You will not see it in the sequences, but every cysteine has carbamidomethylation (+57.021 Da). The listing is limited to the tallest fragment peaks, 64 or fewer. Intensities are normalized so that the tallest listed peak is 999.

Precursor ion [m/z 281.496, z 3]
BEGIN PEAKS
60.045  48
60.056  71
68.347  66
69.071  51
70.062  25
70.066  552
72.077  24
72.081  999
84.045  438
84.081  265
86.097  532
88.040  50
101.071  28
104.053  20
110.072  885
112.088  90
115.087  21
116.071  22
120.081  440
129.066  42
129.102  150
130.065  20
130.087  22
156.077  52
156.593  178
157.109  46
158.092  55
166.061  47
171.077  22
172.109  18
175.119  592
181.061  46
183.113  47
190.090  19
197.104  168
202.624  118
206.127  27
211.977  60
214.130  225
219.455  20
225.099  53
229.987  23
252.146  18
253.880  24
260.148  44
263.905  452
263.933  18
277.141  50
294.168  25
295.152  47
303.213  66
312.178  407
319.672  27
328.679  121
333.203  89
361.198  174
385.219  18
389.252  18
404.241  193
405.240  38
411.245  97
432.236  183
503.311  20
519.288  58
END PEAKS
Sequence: GRFAVHR
Certainty: 95%
Chemical formula: C37H59N15O8 | Matched intensity: 55% | Bond coverage: 5 of 6
Peaks accounted for: 72.081 is Imm-V; 110.072 is Imm-H; 112.088 is Imm-R-NH3; 120.081 is Imm-F; 156.593 is y2^2; 157.109 is y1-H2O; 158.092 is y1-NH3; 175.119 is y1; 197.104 is b2-NH3; 206.127 is y3^2; 214.130 is b2; 294.168 is y2-H2O; 295.152 is y2-NH3; 312.178 is y2; 333.203 is a3; 361.198 is b3; 404.241 is a4; 411.245 is y3; 432.236 is b4

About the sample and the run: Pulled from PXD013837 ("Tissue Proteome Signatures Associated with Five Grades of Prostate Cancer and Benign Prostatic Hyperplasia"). Sample source (organism): Homo sapiens. Sample details: material: prostate tissue; clinical group: benign prostatic hyperplasia. Digestion protease: trypsin. Instrument and fragmentation method: Q Exactive, HCD.